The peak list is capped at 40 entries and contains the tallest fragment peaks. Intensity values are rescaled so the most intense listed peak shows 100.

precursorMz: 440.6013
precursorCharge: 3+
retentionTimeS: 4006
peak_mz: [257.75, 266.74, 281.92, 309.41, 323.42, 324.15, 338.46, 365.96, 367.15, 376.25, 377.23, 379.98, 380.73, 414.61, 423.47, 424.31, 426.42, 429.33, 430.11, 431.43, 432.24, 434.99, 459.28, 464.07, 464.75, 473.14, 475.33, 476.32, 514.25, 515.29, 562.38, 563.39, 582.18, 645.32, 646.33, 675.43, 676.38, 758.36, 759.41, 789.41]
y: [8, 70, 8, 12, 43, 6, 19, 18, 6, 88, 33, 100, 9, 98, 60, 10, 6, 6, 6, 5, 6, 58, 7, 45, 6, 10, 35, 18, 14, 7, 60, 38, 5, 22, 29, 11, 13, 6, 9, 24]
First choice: [TMT6plex]-HFMLSVK[TMT6plex]
How sure: 0.99
Modifications: a TMT 6/10/11-plex tag on the N-terminus and a TMT 6/10/11-plex tag on K7 | Molecular formula: C56[13C]8H104N12[15N]2O13S | Monoisotopic mass: 1318.7837 Da | Matched intensity: 49% | Bonds covered: 5 of 6 | Stretches of unproven order: H1-F2
Identified fragments: 257.75 b2^2, 281.92 y3^2, 323.42 b3^2, 338.46 y4^2, 376.25 y1, 379.98 b4^2, 423.47 b5^2, 473.14 b6^2, 475.33 y2, 514.25 b2, 562.38 y3, 645.32 b3, 675.43 y4, 758.36 b4, 789.41 y5-NH3

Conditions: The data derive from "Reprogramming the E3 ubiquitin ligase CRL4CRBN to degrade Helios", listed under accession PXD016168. Taxon: Homo sapiens. Sample conditions: run type: fraction series; strain: Jurkat; material: cells; health: T-cell acute lymphoblastic leukemia cell line; time: 4 hours; tmt channels: vehicle (DMSO) x3, ALV1 1 µM, ALV2 1 µM; fraction: 4. The peptides result from digestion with trypsin. Fragmentation by CID; spectra measured on Orbitrap Fusion Lumos. Expect fragment mass errors of up to 0.5 m/z.